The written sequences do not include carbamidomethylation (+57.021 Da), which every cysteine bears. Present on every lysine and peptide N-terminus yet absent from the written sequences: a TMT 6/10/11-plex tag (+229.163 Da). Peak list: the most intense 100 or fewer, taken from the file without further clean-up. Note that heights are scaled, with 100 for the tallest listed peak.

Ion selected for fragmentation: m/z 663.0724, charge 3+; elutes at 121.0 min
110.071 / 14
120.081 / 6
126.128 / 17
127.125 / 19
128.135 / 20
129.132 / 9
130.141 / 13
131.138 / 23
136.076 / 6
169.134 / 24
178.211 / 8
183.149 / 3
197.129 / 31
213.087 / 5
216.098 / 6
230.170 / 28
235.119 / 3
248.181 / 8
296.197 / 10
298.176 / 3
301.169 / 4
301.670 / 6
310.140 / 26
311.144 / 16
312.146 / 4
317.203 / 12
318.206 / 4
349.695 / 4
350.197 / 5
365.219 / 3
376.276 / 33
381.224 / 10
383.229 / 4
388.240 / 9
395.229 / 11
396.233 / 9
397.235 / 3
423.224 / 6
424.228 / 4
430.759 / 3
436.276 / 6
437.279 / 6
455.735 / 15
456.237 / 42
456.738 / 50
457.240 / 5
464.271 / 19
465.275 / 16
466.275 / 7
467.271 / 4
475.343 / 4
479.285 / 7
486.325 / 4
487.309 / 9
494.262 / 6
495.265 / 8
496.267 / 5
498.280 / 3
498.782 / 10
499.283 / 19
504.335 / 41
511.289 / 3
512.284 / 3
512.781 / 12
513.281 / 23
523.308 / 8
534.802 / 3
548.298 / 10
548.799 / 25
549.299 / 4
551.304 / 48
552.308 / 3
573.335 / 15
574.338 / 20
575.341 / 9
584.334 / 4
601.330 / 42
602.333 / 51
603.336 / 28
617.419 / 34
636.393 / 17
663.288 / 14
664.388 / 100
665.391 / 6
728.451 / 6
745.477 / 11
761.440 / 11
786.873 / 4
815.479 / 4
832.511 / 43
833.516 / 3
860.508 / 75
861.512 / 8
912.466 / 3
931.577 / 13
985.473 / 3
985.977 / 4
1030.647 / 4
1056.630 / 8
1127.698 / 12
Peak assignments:
ion	m/z
y1 +K	376.276
y2 +Q	504.335
y3 +L	617.419
y4 +Q	745.477
y5 +S	832.511
y6 +V	931.577
y7 +V	1030.647
y8 +P	1127.698
b2 +GT	388.240
b3 +Y	551.304
b5 +IP	761.440
b6 +V	860.508
b8 +PV	1056.630
y2-H2O	486.325
y2-NH3	487.309
y4-NH3	728.451
y5-NH3	815.479
a3	523.308
int(VPV)	296.197
int(PVVS)	383.229
int(SQLQ)	457.240
int(PVVSQ)	511.289
imm. Y	136.076
intact tag	230.170
tag reporter	126.128
tag reporter	127.125
tag reporter	128.135
tag reporter	129.132
tag reporter	130.141
tag reporter	131.138
b3 13C	552.308
y5 13C	833.516
b6 13C	861.512
Matches:
1. GTYIPVPVVSQLQK (confidence 99%)
Calculated monoisotopic mass: 1986.1919 Da; Cleavages seen: 11 of 13; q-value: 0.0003; Residues the ladder does not order: G1-T2, I4-P5

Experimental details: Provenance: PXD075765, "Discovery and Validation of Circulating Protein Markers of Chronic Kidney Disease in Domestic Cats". Species: Felis catus. Proteins were subjected to digestion with trypsin. Spectra from Orbitrap Fusion Lumos.